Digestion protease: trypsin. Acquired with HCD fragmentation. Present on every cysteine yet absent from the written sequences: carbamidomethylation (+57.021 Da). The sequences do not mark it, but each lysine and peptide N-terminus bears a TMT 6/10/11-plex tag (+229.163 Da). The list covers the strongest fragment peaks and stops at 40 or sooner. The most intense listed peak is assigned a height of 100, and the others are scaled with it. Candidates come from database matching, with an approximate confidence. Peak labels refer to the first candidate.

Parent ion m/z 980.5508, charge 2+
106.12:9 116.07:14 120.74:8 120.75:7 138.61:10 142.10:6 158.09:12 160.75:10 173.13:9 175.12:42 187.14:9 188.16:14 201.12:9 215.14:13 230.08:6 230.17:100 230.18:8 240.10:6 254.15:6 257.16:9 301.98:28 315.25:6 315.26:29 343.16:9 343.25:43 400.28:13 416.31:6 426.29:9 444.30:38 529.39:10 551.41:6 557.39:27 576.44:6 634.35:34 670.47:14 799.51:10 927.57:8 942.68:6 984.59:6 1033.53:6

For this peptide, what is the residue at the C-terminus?
R = arginine.

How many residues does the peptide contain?
16 amino acid residues.

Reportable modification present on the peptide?
No.

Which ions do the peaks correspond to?
158.09 -> y1-NH3 | 173.13 -> int(TV-CO) | 175.12 -> y1 | 187.14 -> int(TL-CO) | 201.12 -> int(TV) | 215.14 -> int(TL) | 230.08 -> int(ND) | 230.17 -> whole tag | 257.16 -> y2-NH3 | 315.26 -> a1 | 343.16 -> int(LND) | 343.25 -> b1 | 416.31 -> a2 | 426.29 -> b2-H2O | 444.30 -> b2 | 529.39 -> a3 | 557.39 -> b3 | 634.35 -> y6 | 670.47 -> b4 | 799.51 -> b5 | 927.57 -> b6 | 984.59 -> b7 | 1033.53 -> y10

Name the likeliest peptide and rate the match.
LTLLEQGLNDTSATVR, probability 0.99

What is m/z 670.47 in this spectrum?
m/z 670.47 represents b4, namely the first 4 residues (LTLL), charge 1+.

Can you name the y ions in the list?
y1, y6 and y10.

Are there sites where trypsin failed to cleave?
None.